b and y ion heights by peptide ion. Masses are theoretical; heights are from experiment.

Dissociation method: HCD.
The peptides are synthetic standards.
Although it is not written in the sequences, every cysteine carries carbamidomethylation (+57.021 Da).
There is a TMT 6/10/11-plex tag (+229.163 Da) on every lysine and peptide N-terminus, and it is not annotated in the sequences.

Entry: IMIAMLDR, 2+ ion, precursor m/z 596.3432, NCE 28
175.1190  100 y1
1017.5674  39 b7
343.2543  27 b1
849.4321  22 y7
658.4160  21 b4
789.4564  19 b5
474.2948  12 b2
902.5405  9 b6
605.3076  8 y5
718.3916  7 y6
290.1459  2 y2
403.2299  2 y3
534.2704  2 y4

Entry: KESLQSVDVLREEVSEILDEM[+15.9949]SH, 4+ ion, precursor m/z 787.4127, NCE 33
876.8214  100 b19^3
156.0768  95 y1
763.0897  95 b16^3
800.7844  58 b17^3
673.3900  52 b8^2
243.1088  43 y2
1144.1309  35 b16^2
919.8356  32 b20^3
1200.6730  25 b17^2
838.4791  22 b18^3
522.8263  20 b5^2
658.0421  18 b13^3
997.8581  15 b22^3
358.7390  12 b2^2
458.7970  12 b4^2
720.0755  12 b15^3
722.9242  12 b9^2
390.1442  10 y3
566.3423  10 b6^2
691.0648  10 b14^3
1036.0936  10 b14^2
1314.7285  10 b19^2
402.2550  8 b3^2
519.1868  8 y4
572.0136  8 b11^3
615.8765  8 b7^2
634.2137  8 y5
747.2978  8 y6
901.4355  8 y15^2
986.5594  8 b13^2
779.4662  5 b10^2
968.8474  5 b21^3
1079.6096  5 b15^2
1257.2150  5 b18^2
1379.2498  5 b20^2
294.2177  2 b1^2
587.4281  2 b1
615.0278  2 b12^3

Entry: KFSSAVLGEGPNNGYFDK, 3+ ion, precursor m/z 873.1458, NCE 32
539.8367  100 b6^2
376.2757  77 y1
490.3025  69 b5^2
638.3711  69 y3
596.3787  62 b7^2
858.4559  54 y5
689.4108  46 b9^2
491.3027  38 y2
624.8895  38 b8^2
717.9215  38 b10^2
1078.6661  38 b6
801.4344  31 y4
972.4988  31 y6
823.4693  23 b12^2
979.5977  23 b5
1191.7501  23 b7
1377.8142  23 b9
454.7839  15 b4^2
592.3009  15 y8^2
620.8116  15 y9^2
880.4908  15 b13^2
1183.5945  15 y8
1240.6160  15 y9
1248.7716  15 b8
1426.6801  15 y11
1434.8357  15 b10
587.4281  8 b1
908.5605  8 b4
909.0015  8 b14^2
1086.5417  8 y7

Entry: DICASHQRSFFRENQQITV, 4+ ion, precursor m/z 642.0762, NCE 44
345.1971  100 b1
110.0706  82 immonium H
219.1339  56 y2
458.2812  43 b2
118.0863  40 y1
618.3119  34 b3
776.3810  34 b5
689.3490  26 b4
702.6761  20 b15^3
659.9899  19 b14^3
703.3412  19 y17^3
521.2529  13 b7^2
716.3536  10 b10^2
745.3622  10 b16^3
457.2236  9 b6^2
789.8879  7 b11^2
578.9614  6 b12^3
621.9756  5 b13^3
989.4812  5 b14^2
428.8820  4 b9^3
477.9049  4 b10^3
913.4399  4 b6
932.4597  4 b13^2
399.8714  3 b8^3
599.3035  3 b8^2